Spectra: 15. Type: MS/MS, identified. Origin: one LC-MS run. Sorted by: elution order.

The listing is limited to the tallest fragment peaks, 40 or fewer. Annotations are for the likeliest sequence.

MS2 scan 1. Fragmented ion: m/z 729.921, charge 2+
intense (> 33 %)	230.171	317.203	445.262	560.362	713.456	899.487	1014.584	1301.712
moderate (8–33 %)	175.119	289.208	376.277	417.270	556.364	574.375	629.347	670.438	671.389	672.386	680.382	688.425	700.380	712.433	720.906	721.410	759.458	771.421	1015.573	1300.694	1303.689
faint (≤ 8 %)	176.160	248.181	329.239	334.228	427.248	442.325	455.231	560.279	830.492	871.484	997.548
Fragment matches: {"y1": 376.277, "y3": 560.362, "y4": 688.425, "y5": 759.458, "y6": 830.492, "y8": 1014.584, "b1": 317.203, "b2": 445.262, "b4": 629.347, "b5": 700.380, "b6": 771.421, "b7": 899.487, "y4-NH3": 671.389, "y8-NH3": 997.548, "b2-H2O": 427.248, "a1": 289.208, "a2": 417.270, "a5": 672.386, "a7": 871.484, "parent-NH3²⁺": 721.410, "whole tag": 230.171}
Sequences that fit:
#1 (tmt)-SQPSAAQPSK(tmt) - 0.99

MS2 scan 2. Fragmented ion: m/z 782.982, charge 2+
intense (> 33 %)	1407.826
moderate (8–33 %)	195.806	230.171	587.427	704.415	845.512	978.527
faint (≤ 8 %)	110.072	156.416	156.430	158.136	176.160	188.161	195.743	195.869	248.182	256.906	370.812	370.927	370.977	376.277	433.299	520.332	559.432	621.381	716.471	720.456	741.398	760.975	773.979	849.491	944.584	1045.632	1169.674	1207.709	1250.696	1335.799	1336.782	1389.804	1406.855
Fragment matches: {"y1": 376.277, "y2": 433.299, "y3": 520.332, "y4": 621.381, "y5": 720.456, "y6": 849.491, "y7": 978.527, "b1": 587.427, "b2": 716.471, "b3": 845.512, "b4": 944.584, "b5": 1045.632, "a1": 559.432, "parent-H2O²⁺": 773.979, "whole tag": 230.171}
Sequences that fit:
#1 (tmt)-K(tmt)EEVTSGK(tmt) - 0.99

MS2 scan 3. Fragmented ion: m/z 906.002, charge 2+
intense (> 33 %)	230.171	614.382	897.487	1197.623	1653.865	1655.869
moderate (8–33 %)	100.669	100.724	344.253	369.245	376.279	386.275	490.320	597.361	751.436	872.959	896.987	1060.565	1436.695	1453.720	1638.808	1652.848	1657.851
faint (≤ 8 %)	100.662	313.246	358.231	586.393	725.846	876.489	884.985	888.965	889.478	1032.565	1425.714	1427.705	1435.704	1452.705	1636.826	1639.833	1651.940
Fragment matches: {"y1": 376.279, "y2": 490.320, "y4": 751.436, "y8": 1197.623, "y10": 1425.714, "b1": 386.275, "b3": 614.382, "b7": 1060.565, "b10": 1435.704, "b3-NH3": 597.361, "a3": 586.393, "a7": 1032.565, "parent-H2O²⁺": 896.987, "parent-NH3²⁺": 897.487, "whole tag": 230.171, "b10 isotope": 1436.695}
Sequences that fit:
#1 (tmt)-RVEPYGENFNK(tmt) - 0.98

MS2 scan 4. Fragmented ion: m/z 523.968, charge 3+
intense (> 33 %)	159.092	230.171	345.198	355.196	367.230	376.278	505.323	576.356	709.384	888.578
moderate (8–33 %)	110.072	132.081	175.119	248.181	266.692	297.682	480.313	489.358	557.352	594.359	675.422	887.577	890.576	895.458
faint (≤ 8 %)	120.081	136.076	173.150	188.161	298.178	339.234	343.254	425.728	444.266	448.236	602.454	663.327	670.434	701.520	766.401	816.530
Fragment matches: {"y1": 376.278, "y2": 505.323, "y3": 576.356, "y4": 675.422, "b1": 367.230, "b2": 480.313, "b3": 594.359, "b3²⁺": 297.682, "b4": 709.384, "b4²⁺": 355.196, "b5": 895.458, "b5²⁺": 448.236, "a1": 339.234, "imm(H)": 110.072, "imm(W)": 159.092, "whole tag": 230.171}
Sequences that fit:
#1 (tmt)-HINDWVAEK(tmt) - 0.99

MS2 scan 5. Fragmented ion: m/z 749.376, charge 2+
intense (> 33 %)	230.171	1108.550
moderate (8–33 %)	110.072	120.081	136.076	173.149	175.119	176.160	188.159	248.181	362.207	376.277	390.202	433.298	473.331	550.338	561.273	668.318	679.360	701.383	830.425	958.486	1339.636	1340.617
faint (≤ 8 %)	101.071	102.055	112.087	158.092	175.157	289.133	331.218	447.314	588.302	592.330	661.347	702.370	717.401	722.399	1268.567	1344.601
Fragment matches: {"y1": 175.119, "y5": 668.318, "y9": 1108.550, "b1": 390.202, "b3": 588.302, "b4": 701.383, "b5": 830.425, "b6": 958.486, "y1-NH3": 158.092, "y2-NH3": 289.133, "a1": 362.207, "imm(Q)": 101.071, "imm(E)": 102.055, "imm(R-NH3)": 112.087, "imm(Y)": 136.076, "whole tag": 230.171}
Sequences that fit:
#1 (tmt)-C(cam)PTLEQYAMR - 0.99

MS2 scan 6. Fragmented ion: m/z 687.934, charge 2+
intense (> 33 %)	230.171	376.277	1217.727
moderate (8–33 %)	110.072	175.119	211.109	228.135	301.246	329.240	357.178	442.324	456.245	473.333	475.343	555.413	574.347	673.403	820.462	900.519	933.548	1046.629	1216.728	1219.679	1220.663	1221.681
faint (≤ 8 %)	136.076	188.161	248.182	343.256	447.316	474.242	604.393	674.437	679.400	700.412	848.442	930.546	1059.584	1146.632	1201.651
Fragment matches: {"y1": 376.277, "y2": 475.343, "y3": 604.393, "y5": 820.462, "y6": 933.548, "y7": 1046.629, "b1": 329.240, "b2": 442.324, "b3": 555.413, "b6": 900.519, "a1": 301.246, "whole tag": 230.171}
Sequences that fit:
#1 (tmt)-VLISEEVK(tmt) - 0.99

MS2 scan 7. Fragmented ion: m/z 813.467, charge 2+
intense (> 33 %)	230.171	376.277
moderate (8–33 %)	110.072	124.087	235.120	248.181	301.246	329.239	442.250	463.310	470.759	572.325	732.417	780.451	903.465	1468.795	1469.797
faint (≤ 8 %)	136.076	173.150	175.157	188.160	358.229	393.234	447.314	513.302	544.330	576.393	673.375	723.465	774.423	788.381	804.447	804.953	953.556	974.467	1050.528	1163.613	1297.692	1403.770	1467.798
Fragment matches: {"y1": 376.277, "y2": 463.310, "y3": 576.393, "y4": 723.465, "y6": 953.556, "y9": 1297.692, "b1": 329.239, "b3": 572.325, "b4": 673.375, "b5": 774.423, "b6": 903.465, "b7": 1050.528, "b8": 1163.613, "a1": 301.246, "a3": 544.330, "parent-NH3²⁺": 804.953, "whole tag": 230.171}
Sequences that fit:
#1 (tmt)-VNETTEFLSK(tmt) - 0.99

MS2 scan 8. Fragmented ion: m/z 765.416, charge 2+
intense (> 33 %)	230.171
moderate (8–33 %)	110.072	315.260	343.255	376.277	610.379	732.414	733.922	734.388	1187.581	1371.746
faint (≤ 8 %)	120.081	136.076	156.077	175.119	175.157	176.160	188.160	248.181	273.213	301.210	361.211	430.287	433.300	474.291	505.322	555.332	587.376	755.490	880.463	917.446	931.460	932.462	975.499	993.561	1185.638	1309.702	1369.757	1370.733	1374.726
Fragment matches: {"y1": 376.277, "y3": 610.379, "y6": 975.499, "y8": 1187.581, "b1": 343.255, "b3": 555.332, "a1": 315.260, "imm(F)": 120.081, "imm(Y)": 136.076, "whole tag": 230.171}
Sequences that fit:
#1 (tmt)-IPDYSDSFK(tmt) - 0.95

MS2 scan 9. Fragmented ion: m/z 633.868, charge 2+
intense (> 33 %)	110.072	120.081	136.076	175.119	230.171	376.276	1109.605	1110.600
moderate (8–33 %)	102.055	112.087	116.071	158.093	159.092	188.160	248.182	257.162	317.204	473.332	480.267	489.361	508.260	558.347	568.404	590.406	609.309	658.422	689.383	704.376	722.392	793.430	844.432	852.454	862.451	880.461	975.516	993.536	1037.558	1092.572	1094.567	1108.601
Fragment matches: {"y1": 175.119, "y6": 658.422, "b1": 317.204, "b2": 480.267, "b3": 609.309, "b4": 722.392, "b5": 793.430, "b6": 880.461, "b7": 993.536, "y1-NH3": 158.093, "y2-NH3": 257.162, "b4-H2O": 704.376, "b6-H2O": 862.451, "imm(E)": 102.055, "imm(R-NH3)": 112.087, "imm(Y)": 136.076, "whole tag": 230.171}
Sequences that fit:
#1 (tmt)-SYEIASLVR - 0.99

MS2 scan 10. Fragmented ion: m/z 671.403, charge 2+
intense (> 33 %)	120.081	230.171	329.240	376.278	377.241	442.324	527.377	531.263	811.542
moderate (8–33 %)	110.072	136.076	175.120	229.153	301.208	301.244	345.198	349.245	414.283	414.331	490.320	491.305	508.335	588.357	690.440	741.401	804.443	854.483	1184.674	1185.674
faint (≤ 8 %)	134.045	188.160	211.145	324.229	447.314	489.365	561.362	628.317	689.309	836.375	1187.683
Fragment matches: {"y1": 175.120, "y5²⁺": 301.208, "y7": 811.542, "b1": 345.198, "b3": 531.263, "b4": 628.317, "b5": 741.401, "b6": 854.483, "int PIL": 324.229, "whole tag": 230.171}
Sequences that fit:
#1 (tmt)-DADPILISLR - 0.99

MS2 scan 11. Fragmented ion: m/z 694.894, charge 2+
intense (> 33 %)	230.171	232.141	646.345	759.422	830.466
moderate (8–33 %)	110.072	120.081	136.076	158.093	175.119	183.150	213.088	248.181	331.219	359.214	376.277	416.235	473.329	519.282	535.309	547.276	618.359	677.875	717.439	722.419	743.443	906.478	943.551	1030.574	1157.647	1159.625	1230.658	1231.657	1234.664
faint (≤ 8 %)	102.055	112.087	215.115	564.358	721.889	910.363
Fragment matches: {"y1": 175.119, "y2": 232.141, "y7": 743.443, "y10": 1030.574, "b1": 359.214, "b2": 416.235, "b3": 547.276, "b4": 646.345, "b6": 830.466, "b7": 943.551, "b9": 1157.647, "y1-NH3": 158.093, "y2-NH3": 215.115, "a1": 331.219, "a3": 519.282, "imm(E)": 102.055, "imm(R-NH3)": 112.087, "whole tag": 230.171}
Sequences that fit:
#1 (tmt)-EGMVIALVDGR - 0.99

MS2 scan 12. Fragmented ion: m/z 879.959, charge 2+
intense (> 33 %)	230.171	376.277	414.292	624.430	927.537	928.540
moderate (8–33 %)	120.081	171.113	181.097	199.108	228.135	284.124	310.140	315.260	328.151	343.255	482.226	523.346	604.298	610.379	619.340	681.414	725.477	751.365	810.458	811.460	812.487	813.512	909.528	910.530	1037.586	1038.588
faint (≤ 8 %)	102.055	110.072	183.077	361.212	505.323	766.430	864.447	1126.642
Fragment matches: {"y1": 376.277, "y2": 505.323, "y4": 766.430, "b1": 361.212, "b3": 604.298, "b4": 751.365, "b5": 864.447, "imm(E)": 102.055, "imm(F)": 120.081, "whole tag": 230.171}
Sequences that fit:
#1 (tmt)-MNEFLENFEK(tmt) - 0.90

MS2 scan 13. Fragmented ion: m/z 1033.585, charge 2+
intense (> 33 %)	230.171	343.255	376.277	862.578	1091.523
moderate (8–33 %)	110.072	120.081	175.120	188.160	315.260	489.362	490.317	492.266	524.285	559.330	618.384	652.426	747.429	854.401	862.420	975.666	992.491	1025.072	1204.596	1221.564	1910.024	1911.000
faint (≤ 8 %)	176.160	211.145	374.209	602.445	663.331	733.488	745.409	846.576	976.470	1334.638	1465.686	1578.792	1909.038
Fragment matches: {"y1": 376.277, "y2": 489.362, "y3": 652.426, "b1": 343.255, "b3": 618.384, "b4": 747.429, "b7": 1091.523, "b8": 1204.596, "a1": 315.260, "parent-NH3²⁺": 1025.072, "int IP": 211.145, "int PLY": 374.209, "imm(F)": 120.081, "whole tag": 230.171}
Sequences that fit:
#1 (tmt)-LFQEDNDIPLYLK(tmt) - 0.99

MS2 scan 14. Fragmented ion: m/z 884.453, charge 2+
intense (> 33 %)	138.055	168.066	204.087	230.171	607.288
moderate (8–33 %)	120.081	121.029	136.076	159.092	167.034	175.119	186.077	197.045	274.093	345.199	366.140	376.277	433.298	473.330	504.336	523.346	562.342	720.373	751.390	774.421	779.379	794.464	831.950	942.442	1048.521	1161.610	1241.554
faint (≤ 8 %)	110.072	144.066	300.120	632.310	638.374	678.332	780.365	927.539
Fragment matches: {"y1": 175.119, "y6": 751.390, "y9": 1048.521, "y10": 1161.610, "b1": 345.199, "b3": 607.288, "b4": 720.373, "imm(F)": 120.081, "imm(W)": 159.092, "whole tag": 230.171}
Sequences that fit:
#1 (tmt)-DFDIPAEFSGVWR - 0.90

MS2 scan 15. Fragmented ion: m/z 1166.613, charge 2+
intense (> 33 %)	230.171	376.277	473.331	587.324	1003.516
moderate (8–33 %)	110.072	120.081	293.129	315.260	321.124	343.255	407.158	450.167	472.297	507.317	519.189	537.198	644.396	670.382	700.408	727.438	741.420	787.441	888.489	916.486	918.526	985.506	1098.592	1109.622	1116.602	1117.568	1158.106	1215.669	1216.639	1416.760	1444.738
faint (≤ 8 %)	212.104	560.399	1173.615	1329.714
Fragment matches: {"y1": 376.277, "y2": 507.317, "y3": 670.382, "y4": 741.420, "y5": 888.489, "y7": 1117.568, "y8": 1216.639, "b1": 343.255, "b2": 472.297, "b3": 587.324, "b4": 700.408, "b5": 787.441, "b6": 916.486, "b7": 1003.516, "b8": 1116.602, "b9": 1215.669, "b10": 1329.714, "b11": 1444.738, "b7-H2O": 985.506, "b8-H2O": 1098.592, "a1": 315.260, "parent-NH3²⁺": 1158.106, "imm(F)": 120.081, "whole tag": 230.171}
Sequences that fit:
#1 (tmt)-LEDLSESIVNDFAYMK(tmt) - 0.99

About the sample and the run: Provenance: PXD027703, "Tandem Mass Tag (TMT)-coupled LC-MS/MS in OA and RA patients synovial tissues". Sample source (organism): Homo sapiens. Experimental condition: run type: fraction series; material: synovial tissue; mixed groups: rheumatoid arthritis pools and osteoarthritis pools; extract: high pH reversed-phase peptide fraction. The proteins were cleaved with trypsin. Spectra from Q Exactive, fragmentation method HCD.